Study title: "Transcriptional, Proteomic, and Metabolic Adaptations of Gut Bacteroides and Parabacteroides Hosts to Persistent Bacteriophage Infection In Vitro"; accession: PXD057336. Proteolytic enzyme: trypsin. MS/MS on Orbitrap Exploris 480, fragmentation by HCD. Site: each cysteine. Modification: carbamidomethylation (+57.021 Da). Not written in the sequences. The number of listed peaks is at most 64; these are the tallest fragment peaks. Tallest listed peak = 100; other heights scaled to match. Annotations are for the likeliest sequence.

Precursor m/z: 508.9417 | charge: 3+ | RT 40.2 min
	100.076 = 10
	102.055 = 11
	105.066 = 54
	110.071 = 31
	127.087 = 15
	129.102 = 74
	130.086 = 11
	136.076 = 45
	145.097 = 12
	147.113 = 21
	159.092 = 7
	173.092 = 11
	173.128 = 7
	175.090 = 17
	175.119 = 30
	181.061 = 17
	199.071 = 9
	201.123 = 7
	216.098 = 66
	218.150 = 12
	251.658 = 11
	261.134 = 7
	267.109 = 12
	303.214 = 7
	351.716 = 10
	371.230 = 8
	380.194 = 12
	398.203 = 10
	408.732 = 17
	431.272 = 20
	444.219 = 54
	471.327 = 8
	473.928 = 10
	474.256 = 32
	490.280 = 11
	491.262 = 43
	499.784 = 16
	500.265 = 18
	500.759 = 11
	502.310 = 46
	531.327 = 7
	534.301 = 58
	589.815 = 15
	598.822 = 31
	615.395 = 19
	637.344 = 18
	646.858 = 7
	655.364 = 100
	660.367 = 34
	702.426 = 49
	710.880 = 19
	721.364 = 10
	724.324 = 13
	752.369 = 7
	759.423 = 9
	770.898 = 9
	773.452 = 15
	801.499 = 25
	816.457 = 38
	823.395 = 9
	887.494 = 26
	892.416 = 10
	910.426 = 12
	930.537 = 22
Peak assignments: immonium E (102.055), immonium H (110.071), internal SL-CO (173.128), y1 (175.119), b2-NH3 (199.071), internal SL (201.123), b2 (216.098), y4 2+ (251.658), internal EH (267.109), y2 (303.214), y6 2+ (351.716), internal VSLA (371.230), internal LEH (380.194), y3 (431.272), y4 (502.310), y9 2+ (534.301), y10-H2O 2+ (589.815), y10 2+ (598.822), y5 (615.395), y11-NH3 2+ (646.858), y11 2+ (655.364), y6 (702.426), y12-NH3 2+ (710.880), b6 (724.324), y7 (801.499), b7 (823.395), b8-H2O (892.416), b8 (910.426), y8 (930.537)
Peptide matches: {"SQLEHEVSLAQKR": "99%"}
PTMs: none; Elemental formula: C64H109N21O22; Monoisotopic mass: 1523.8056 Da